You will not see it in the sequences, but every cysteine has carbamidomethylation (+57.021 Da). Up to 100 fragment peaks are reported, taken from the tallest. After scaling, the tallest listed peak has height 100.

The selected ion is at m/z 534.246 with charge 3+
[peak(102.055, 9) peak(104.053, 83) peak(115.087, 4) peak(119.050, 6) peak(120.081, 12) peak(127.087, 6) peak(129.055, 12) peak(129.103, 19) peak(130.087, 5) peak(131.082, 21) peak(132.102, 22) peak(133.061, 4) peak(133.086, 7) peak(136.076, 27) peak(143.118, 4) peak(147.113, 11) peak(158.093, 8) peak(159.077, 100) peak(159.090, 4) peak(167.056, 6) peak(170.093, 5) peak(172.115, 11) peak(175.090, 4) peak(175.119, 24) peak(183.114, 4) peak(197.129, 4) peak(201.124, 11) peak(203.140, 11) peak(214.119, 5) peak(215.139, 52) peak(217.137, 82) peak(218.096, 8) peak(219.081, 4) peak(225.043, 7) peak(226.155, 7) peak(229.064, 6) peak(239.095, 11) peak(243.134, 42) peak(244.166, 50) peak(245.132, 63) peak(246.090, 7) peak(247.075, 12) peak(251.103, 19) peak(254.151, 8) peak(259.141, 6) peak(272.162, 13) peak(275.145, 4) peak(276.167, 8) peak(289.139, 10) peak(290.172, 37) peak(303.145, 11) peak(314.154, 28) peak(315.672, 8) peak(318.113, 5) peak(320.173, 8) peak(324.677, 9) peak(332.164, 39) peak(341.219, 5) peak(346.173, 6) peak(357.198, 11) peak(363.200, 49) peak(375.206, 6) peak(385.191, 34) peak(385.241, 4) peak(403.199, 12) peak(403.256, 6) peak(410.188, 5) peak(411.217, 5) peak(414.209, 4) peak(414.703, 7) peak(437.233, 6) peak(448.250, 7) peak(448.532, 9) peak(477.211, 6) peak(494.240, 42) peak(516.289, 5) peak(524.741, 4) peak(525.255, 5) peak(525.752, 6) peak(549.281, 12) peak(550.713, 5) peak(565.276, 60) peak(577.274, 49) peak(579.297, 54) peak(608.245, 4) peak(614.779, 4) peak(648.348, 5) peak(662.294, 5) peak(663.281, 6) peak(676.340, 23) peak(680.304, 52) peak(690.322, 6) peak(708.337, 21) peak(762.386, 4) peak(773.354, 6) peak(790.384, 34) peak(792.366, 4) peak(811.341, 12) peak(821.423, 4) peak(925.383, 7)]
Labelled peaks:
175.12 → y1
276.17 → y2
363.20 → y3
494.24 → y4
565.28 → y5
680.30 → y6
811.34 → y7
925.38 → y8
320.17 → b2
577.27 → b4
289.14 → b4++
676.34 → b5
790.38 → b6
663.28 → b11++
158.09 → y1-NH3
259.14 → y2-NH3
346.17 → y3-NH3
477.21 → y4-NH3
662.29 → y6-H2O
303.15 → b2-NH3
773.35 → b6-NH3
549.28 → a4
648.35 → a5
762.39 → a6
318.11 → MDA internal
414.21 → RQE internal
102.06 → E immonium
104.05 → M immonium
136.08 → Y immonium
ID: YRQEVNMDAMSTR (prob. 0.99)
Mods: none
Formula: C64H105N21O23S2
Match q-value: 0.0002
Observed mass: 1599.716 Da
Stretches of unproven order: Y1-R2, Q3-E4

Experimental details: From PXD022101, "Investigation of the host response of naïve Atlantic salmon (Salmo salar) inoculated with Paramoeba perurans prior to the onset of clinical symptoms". Sample from Salmo salar. Sample conditions: material: blood serum. Peptides were produced with trypsin as the protease. MS/MS on Q Exactive, fragmentation by HCD.